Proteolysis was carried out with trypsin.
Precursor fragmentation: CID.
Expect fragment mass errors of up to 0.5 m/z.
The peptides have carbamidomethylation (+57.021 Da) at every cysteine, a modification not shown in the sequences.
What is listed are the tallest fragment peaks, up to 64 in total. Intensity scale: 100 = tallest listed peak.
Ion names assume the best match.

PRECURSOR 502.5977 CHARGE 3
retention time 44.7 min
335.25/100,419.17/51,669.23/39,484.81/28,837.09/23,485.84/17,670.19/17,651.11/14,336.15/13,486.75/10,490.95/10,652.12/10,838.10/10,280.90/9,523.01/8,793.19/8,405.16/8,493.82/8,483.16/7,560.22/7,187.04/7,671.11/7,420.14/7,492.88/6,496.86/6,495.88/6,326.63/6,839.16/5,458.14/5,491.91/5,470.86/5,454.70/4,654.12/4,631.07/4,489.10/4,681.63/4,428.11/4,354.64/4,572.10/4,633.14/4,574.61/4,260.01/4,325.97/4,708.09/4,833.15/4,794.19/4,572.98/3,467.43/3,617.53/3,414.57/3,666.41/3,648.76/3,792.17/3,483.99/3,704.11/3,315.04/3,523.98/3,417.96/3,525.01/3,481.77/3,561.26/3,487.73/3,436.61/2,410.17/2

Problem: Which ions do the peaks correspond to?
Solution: {"y6 2+": 335.25, "b7 2+": 419.17, "y6": 669.23, "b7": 837.09, "y6 13C": 670.19, "b5": 651.11, "b7 13C": 838.10, "b4": 523.01, "y4": 458.14, "y5": 572.10, "b6": 708.09, "b4 13C": 523.98}

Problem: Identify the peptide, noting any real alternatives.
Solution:
#1 YM(ox)VIQGEPNAVIR, almost certain, 99%

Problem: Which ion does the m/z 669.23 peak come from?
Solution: Ion: y6. m/z: 669.23. Corresponds to the last 6 residues (PNAVIR), charge 1+.

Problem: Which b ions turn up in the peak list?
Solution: b4, b5, b6 and b7.